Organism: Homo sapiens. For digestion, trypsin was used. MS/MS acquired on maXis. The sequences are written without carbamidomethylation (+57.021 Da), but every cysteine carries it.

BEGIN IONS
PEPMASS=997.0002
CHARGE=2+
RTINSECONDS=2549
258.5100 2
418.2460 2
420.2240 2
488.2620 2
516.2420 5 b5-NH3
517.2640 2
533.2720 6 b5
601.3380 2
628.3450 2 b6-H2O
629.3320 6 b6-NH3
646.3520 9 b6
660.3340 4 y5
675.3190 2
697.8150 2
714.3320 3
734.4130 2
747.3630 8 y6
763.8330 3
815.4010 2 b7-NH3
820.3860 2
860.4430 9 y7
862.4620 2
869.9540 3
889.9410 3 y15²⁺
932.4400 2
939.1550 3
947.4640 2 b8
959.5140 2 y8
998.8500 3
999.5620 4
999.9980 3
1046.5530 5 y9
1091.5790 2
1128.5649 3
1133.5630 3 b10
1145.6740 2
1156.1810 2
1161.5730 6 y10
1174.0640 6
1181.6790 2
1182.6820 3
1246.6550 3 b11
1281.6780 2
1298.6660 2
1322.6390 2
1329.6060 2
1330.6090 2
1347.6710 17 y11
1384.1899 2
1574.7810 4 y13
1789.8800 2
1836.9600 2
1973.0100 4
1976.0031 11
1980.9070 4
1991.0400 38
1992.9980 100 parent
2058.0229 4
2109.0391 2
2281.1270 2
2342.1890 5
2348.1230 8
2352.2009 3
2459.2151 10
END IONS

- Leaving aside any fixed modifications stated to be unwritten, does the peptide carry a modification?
  The answer is no.

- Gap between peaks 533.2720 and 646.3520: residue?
  With a residue mass of 113.0841, leucine or isoleucine (L/I) matches the gap of 113.0800.

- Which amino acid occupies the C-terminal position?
  That is arginine (R).

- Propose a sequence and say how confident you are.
  LTGFNIWDSVLSNEEIR
Match confidence: high, 90%

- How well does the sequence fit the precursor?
  Theory gives m/z 997.0049; the error is then -4.7 ppm.